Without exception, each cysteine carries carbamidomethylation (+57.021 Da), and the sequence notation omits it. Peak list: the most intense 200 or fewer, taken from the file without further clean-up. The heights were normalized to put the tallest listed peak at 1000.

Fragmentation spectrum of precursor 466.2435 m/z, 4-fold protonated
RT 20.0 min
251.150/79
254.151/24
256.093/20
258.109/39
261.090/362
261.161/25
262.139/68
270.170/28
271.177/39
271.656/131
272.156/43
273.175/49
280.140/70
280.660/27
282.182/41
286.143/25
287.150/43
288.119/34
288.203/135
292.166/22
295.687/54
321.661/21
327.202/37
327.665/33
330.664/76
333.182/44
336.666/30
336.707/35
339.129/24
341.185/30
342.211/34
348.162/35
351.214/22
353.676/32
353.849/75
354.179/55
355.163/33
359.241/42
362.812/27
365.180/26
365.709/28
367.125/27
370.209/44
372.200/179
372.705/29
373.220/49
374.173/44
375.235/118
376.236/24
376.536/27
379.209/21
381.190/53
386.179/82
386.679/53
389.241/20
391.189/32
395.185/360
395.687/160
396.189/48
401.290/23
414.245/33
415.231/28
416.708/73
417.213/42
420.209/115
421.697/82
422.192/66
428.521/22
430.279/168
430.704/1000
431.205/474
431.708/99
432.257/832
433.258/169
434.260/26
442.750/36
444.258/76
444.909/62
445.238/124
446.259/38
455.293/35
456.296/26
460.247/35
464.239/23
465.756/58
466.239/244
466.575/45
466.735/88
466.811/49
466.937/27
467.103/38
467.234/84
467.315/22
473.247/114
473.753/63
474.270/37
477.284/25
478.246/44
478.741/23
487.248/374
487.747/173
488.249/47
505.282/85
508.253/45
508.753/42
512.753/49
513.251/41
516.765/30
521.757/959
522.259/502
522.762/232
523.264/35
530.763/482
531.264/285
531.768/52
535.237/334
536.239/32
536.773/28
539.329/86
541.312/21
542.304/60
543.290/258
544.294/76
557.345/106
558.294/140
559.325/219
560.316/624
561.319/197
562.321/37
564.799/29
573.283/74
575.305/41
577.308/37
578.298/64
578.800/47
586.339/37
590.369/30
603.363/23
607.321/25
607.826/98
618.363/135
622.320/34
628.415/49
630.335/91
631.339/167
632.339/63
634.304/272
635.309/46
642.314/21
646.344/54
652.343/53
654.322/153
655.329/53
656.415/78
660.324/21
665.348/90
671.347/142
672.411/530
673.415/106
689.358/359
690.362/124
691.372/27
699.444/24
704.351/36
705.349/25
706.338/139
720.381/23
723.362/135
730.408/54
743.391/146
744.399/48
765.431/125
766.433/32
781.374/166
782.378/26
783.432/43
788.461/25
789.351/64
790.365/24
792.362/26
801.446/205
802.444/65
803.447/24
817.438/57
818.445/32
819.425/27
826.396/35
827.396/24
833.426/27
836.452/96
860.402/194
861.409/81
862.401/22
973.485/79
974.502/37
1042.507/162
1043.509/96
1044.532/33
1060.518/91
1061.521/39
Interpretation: HLGHQSEALSIEQGSLR
Chance of being right: 99%
Chemical formula: C78H128N26O27 | Monoisotopic mass: 1860.9442 Da | Error: +0.4 ppm | Matched intensity: 53% | Backbone bonds with an ion: 12 of 16 | Neutral mass: 1860.945 Da | Order not fixed by the main ion series: H1-L2, G3-Q5, L16-R17
Fragment ions: 430.704 [b8(2+)], 521.757 [b10-H2O(2+)], 432.257 [y4], 560.316 [y5], 522.259 [b10-H2O(2+)+i], 530.763 [b10(2+)], 431.205 [b8(2+)+i], 487.248 [b9(2+)], 395.185 [b7(2+)], 689.358 [y6], 531.264 [b10(2+)+i], 543.290 [y5-NH3], 522.762 [b10-H2O(2+)+2i], 561.319 [y5+i], 860.402 [b8], 487.747 [b9(2+)+i], 433.258 [y4+i], 1042.507 [b10-H2O], 395.687 [b7(2+)+i], 671.347 [y6-H2O], 288.203 [y2], 271.656 [y5-H2O(2+)], 690.362 [y6+i], 375.235 [y3], 431.708 [b8(2+)+2i], 1043.509 [b10-H2O+i], 1060.518 [b10], 386.179 [b7-H2O(2+)], 421.697 [b8-H2O(2+)], 861.409 [b8+i], 973.485 [b9], 251.150 [b2], 330.664 [b6(2+)], 544.294 [y5-NH3+i], 422.192 [b8-NH3(2+)], 578.298 [b11-H2O(2+)], 542.304 [y5-H2O], 386.679 [b7-H2O(2+)+i], 531.768 [b10(2+)+2i], 396.189 [b7(2+)+2i], 488.249 [b9(2+)+2i], 578.800 [b11-H2O(2+)+i], 478.246 [b9-H2O(2+)], 272.156 [y5-H2O(2+)+i], 287.150 [b5(2+)], 1061.521 [b10+i], 271.177 [y2-NH3], 258.109 [int(EQ)], 562.321 [y5+2i], 523.264 [b10-H2O(2+)+3i], 288.119 [int(SEA)], 414.245 [y4-H2O], 336.666 [y6-NH3(2+)], 415.231 [y4-NH3], 280.660 [y5(2+)], 691.372 [y6+2i], 434.260 [y4+2i], 376.236 [y3+i], 660.324 [b6], 321.661 [b6-H2O(2+)], 642.314 [b6-H2O]
Probable co-eluting peptide: MELEAALR (2+), giving 261.090 [b2], 359.241 [y3], 374.173 [b3], 430.279 [y4], 801.446 [y7]

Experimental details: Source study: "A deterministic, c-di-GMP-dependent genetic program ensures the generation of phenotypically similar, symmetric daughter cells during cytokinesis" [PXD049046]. The sample derives from Myxococcus xanthus. Recorded for this sample: material: cells; treatment: biotin 100 µM and cephalexin 35 µg/ml; time: 4 h; medium: 1% CTT liquid medium; extract: streptavidin enrichment of biotinylated proteins, on-bead tryptic digest. The digesting enzyme was trypsin. How were the spectra acquired? On Orbitrap Exploris 480, using HCD.